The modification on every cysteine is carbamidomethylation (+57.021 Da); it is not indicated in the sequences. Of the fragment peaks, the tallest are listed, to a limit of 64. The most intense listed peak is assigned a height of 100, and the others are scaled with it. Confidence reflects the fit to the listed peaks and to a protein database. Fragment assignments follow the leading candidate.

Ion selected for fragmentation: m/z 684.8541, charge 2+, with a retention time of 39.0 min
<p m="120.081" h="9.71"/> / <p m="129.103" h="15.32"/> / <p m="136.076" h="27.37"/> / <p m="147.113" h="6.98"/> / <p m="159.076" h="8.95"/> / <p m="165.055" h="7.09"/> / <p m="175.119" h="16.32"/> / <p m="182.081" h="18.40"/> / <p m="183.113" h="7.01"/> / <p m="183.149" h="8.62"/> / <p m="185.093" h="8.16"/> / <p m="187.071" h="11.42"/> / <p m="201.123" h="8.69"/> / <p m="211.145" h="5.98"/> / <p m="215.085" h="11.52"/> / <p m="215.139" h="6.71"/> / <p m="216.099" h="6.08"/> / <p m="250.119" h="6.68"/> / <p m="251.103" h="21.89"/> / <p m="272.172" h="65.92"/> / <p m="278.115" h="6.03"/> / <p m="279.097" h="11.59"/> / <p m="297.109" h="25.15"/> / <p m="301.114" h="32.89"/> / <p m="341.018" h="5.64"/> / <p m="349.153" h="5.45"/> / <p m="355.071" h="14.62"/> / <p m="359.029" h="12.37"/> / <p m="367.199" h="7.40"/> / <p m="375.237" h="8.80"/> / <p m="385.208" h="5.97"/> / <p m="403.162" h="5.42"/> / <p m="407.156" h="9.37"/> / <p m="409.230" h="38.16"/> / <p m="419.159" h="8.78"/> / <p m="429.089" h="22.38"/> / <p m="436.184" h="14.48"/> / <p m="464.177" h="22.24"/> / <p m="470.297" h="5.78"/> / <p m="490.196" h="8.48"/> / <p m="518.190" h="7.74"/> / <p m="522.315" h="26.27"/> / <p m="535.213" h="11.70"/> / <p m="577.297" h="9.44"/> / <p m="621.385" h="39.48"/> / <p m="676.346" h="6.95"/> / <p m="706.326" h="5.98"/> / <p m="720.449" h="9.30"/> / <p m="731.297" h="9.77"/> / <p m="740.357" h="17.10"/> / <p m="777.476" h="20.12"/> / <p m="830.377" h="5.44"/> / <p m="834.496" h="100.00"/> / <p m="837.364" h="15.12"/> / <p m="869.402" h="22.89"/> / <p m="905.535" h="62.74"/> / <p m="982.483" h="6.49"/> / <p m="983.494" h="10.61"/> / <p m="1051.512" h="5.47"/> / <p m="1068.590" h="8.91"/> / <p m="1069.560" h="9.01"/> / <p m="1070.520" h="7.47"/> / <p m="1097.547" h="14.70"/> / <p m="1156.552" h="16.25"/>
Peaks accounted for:
y1 +R: 175.119
y2 +P: 272.172
y3 +H: 409.230
y4 +L: 522.315
y5 +V: 621.385
y6 +V: 720.449
y7 +G: 777.476
y8 +G: 834.496
y9 +A: 905.535
y10 +Y: 1068.590
b2 +DA: 187.071
b3 +N: 301.114
b4 +Y: 464.177
b5 +A: 535.213
b11: 1097.547
b5-NH3: 518.190
b8-NH3: 731.297
b9-NH3: 830.377
a2: 159.076
a4: 436.184
parent-NH3++: 676.346
NY-CO internal: 250.119
NY internal: 278.115
ANY internal: 349.153
imm. Y: 136.076
Top hit: DANYAGGVVLHPR
Reliability: 99%
Not ruled out: none close
Modified residues: none | Molecular formula: C60H93N19O18 | Calculated mass: 1367.6946 Da | Mass error: -0.7 ppm | Cleavages seen: 11 of 12 | Protein: Disintegrin and metalloproteinase domain-containing protein 2 (ADAM2, Q99965) | Position in protein: 288-300 | Residues the ladder does not order: D1-A2

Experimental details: Organism(s): Homo sapiens. How were the ions fragmented? By HCD.